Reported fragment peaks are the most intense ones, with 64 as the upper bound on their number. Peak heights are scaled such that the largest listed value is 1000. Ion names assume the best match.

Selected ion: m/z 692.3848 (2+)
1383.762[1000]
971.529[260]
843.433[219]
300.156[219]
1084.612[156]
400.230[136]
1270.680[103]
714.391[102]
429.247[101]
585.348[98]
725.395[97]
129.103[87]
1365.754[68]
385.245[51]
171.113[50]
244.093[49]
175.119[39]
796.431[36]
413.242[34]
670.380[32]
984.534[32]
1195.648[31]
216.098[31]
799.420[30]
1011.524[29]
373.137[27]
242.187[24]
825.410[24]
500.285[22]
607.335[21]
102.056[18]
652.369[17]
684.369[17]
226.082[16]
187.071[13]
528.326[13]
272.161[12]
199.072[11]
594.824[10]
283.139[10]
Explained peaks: {"102.06": "E immonium", "171.11": "b2", "175.12": "y1", "187.07": "int GE", "242.19": "int IK", "272.16": "a3", "300.16": "b3", "385.25": "a4", "400.23": "y3", "413.24": "b4", "528.33": "y4", "585.35": "y5", "607.34": "y10 2+", "652.37": "b6-H2O", "670.38": "b6", "714.39": "y6", "799.42": "b7", "843.43": "y7", "971.53": "y8", "984.53": "b9", "1084.61": "y9", "1195.65": "y10-H2O", "1270.68": "y11", "1383.76": "p"}
Interpretation: LGEIKEEGKPQR (confident)
Modifications: none
Elemental formula: C59H102N18O20
Monoisotopic mass: 1382.7518 Da
Error: +2.4 ppm
Matched intensity: 81%
Bonds covered: 10 of 11
Protein match: Large ribosomal subunit protein uL4 C-terminal domain-containing protein (SMACR_02606, A0A8S9A057)
Location: 339-350
Measured neutral mass: 1382.755 Da
Order not shown by the fragments: P10-Q11

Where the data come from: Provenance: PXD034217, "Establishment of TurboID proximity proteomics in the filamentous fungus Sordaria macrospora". Taxon: Sordaria macrospora. Recorded for this sample: material: mycelium; medium: Sordaria Westergaard's medium with 50 nM biotin and 40 mg/L arginine; time: 4 days growth; treatment: biotin boost 10 µM, 30 min; extract: biotin affinity purification (Strep-Tactin). Cleaved with trypsin. Instrument used: Q Exactive HF. The peak lists were processed by MaxQuant, which moves fragments of known charge to their 1+ m/z.